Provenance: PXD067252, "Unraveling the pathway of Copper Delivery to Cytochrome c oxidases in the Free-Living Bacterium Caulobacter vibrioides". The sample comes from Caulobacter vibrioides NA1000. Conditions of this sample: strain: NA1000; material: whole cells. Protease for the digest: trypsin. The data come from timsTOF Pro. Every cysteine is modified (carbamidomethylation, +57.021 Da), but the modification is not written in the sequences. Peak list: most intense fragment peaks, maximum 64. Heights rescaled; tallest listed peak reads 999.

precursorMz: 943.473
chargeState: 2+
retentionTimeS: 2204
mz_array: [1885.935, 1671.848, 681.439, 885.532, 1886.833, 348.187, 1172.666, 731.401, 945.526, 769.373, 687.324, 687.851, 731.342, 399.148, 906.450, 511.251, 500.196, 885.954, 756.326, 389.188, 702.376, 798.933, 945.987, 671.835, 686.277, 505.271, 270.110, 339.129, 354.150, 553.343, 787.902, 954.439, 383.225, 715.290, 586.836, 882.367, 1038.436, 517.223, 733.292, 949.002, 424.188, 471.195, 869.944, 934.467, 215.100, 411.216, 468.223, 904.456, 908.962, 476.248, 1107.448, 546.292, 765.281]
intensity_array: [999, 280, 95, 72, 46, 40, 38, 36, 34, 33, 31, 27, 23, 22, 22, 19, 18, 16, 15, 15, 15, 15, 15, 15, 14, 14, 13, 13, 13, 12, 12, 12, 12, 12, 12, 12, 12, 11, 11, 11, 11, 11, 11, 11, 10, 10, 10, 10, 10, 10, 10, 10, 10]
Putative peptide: DVPDGETWTGFPARPLK
Certainty: probable, 90%
Next best: none
Modified residues: none
Calculated mass: 1884.9370 Da
Matched intensity: 71%
Labelled peaks: y6 681.439; y8 +GF 885.532; y10 +WT 1172.666; y10^2 586.836; y14^2 787.902; y15 +P 1671.848; y16^2 +V 885.954; b2 +DV 215.100; b8-18 882.367; parent-18^2 934.467; parent 1885.935; internal PDG 270.110; internal PDGE 399.148; internal PDGET 500.196; internal PDGETW 686.277